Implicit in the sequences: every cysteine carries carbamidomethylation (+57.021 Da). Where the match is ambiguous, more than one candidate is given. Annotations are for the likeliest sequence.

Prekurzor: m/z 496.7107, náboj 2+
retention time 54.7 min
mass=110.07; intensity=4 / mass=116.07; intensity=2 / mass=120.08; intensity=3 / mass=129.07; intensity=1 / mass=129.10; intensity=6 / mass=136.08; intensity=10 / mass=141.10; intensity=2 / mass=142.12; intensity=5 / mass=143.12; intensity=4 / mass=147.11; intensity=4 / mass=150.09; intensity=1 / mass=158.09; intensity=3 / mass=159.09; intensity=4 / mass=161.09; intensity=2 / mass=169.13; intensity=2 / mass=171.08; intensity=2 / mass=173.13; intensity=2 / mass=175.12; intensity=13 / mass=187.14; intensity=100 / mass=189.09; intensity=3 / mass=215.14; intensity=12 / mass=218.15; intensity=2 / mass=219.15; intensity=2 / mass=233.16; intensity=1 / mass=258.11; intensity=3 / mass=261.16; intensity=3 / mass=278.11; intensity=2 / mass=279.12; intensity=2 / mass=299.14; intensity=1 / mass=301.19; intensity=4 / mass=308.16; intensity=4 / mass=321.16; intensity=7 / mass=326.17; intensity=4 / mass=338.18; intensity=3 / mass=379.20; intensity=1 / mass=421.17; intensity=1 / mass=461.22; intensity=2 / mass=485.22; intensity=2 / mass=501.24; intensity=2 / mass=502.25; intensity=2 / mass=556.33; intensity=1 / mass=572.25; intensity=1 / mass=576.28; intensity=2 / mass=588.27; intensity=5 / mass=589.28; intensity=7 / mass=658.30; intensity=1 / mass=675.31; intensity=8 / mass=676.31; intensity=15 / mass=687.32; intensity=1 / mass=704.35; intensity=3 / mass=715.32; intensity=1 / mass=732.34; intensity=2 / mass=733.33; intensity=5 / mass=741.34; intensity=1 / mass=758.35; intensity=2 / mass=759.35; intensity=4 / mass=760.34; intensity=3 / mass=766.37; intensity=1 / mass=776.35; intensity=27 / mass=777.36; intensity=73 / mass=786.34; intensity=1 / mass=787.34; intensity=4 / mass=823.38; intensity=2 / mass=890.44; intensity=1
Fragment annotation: 147.11 (y1 +K), 301.19 (y3 +PG), 461.22 (y4 +C), 776.35 (y6 +WE), 129.10 (y1-H2O), 572.25 (y5-H2O), 189.09 (a2), 159.09 (imm W)
Possible identities:
1. TDWECPGK - 0.90
PTMs: only the fixed ones
Mass error: -0.1 ppm
Cleavages seen: 4 of 7
From protein: Antileukoproteinase (Slpi, P97430)
Measured neutral mass: 991.407 Da

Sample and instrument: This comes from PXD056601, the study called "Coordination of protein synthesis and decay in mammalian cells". Taxon: Mus musculus. Digestion: trypsin. Instrument = Orbitrap Exploris 480; fragmentation = HCD.